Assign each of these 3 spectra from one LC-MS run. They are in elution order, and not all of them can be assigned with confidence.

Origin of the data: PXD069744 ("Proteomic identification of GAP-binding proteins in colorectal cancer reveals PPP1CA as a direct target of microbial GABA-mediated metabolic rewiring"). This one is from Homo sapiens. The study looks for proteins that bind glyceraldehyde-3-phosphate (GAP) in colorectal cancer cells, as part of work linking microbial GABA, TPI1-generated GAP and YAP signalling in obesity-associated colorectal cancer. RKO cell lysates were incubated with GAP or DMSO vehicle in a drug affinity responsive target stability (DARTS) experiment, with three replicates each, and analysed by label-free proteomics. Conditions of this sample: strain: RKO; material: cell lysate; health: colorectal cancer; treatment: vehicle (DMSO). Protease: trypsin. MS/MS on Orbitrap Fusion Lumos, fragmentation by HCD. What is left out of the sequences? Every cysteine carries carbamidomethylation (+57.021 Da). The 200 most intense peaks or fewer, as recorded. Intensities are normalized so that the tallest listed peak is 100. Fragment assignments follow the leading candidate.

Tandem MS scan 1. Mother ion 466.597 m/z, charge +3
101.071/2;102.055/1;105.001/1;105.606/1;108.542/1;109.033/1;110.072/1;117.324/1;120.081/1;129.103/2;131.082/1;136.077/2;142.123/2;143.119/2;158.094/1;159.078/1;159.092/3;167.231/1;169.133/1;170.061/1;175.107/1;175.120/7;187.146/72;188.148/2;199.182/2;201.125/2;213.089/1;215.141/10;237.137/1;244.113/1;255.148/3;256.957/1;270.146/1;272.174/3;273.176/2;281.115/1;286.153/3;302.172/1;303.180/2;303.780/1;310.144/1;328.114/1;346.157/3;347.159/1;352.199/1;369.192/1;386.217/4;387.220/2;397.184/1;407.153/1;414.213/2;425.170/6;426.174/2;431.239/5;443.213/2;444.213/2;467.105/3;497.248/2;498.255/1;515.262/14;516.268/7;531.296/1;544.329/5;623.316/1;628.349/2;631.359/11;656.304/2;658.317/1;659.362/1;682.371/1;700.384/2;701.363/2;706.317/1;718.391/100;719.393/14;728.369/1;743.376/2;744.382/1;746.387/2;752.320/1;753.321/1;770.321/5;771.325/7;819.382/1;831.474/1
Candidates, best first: no confident match

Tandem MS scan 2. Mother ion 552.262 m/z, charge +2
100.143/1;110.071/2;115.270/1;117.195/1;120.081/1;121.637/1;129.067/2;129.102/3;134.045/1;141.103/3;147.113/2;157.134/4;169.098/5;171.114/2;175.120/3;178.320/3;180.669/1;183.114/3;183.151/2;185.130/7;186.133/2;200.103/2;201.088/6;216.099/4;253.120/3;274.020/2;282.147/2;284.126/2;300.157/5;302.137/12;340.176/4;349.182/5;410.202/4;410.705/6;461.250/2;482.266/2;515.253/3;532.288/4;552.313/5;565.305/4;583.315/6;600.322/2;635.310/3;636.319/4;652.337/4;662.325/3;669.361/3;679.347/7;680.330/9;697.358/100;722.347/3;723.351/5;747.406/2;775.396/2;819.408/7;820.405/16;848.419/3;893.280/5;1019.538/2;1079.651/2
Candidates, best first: unknown

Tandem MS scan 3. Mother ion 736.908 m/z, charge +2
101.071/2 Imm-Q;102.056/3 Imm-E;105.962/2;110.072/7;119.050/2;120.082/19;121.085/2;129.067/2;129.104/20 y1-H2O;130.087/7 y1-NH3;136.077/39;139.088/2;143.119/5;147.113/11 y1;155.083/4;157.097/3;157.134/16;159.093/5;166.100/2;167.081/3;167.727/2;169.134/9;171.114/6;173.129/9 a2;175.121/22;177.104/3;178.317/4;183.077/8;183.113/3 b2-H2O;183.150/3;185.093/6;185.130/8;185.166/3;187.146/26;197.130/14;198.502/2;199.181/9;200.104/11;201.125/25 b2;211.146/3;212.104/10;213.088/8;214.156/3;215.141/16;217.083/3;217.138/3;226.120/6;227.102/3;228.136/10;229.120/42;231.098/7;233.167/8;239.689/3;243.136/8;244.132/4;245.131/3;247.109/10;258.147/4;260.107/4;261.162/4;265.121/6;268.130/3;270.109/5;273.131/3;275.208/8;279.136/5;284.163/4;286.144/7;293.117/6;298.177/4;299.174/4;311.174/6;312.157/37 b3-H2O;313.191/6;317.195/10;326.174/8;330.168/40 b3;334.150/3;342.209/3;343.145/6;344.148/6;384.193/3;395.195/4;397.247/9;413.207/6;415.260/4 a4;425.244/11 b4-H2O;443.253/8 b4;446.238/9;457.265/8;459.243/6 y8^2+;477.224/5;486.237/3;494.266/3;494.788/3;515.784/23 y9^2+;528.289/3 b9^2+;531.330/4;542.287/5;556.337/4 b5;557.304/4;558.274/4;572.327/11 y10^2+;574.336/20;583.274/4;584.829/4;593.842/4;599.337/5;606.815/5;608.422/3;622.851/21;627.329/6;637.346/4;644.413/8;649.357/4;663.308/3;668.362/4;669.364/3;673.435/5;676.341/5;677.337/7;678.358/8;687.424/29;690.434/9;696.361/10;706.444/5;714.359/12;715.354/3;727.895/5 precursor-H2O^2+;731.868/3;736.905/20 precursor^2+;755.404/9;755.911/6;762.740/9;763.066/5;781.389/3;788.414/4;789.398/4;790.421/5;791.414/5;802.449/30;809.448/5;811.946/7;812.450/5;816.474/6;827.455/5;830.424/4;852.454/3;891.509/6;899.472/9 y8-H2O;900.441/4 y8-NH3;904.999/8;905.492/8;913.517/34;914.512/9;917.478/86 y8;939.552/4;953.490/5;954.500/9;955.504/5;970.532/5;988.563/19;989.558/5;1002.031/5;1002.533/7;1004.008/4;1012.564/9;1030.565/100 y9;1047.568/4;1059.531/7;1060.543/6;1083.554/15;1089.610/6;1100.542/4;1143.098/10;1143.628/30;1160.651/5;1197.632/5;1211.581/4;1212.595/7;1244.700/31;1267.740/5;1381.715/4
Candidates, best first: {"SLELIQNKEPSSK": "70%"}